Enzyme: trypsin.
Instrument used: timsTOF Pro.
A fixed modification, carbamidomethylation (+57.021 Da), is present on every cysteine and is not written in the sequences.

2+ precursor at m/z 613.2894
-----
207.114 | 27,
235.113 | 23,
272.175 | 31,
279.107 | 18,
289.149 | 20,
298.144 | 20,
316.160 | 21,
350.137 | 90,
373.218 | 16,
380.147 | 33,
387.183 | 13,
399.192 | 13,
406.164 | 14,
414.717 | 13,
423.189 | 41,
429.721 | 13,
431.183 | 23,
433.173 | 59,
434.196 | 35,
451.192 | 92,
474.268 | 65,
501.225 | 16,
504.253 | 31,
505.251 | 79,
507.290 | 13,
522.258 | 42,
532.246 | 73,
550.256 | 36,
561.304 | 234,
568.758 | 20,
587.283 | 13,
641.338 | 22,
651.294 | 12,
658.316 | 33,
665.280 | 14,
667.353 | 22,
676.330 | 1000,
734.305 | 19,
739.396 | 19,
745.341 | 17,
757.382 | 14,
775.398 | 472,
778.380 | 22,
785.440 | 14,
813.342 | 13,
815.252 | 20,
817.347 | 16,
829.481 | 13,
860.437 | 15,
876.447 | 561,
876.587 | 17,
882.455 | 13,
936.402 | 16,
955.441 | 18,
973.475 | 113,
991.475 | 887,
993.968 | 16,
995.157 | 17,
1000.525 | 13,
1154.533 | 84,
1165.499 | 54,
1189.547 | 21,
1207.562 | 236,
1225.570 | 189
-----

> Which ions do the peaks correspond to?
272.18,y2
373.22,y3
474.27,y4
561.30,y5
676.33,y6
775.40,y7
876.45,y8
991.48,y9
1154.53,y10
235.11,b2
350.14,b3
451.19,b4
550.26,b5
665.28,b6
658.32,y6-H2O
757.38,y7-H2O
429.72,y8-H2O++
973.48,y9-H2O
568.76,y10-H2O++
433.17,b4-H2O
532.25,b5-H2O
734.31,b7-H2O
936.40,b9-H2O
207.11,a2
423.19,a4
522.26,a5
1225.57,parent
380.15,internal YDT
431.18,internal DTVD

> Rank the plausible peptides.
AYDTVDSTTPR, firm, 99%

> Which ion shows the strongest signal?
m/z 676.330 is y6: the last 6 residues (DSTTPR), charge 1+.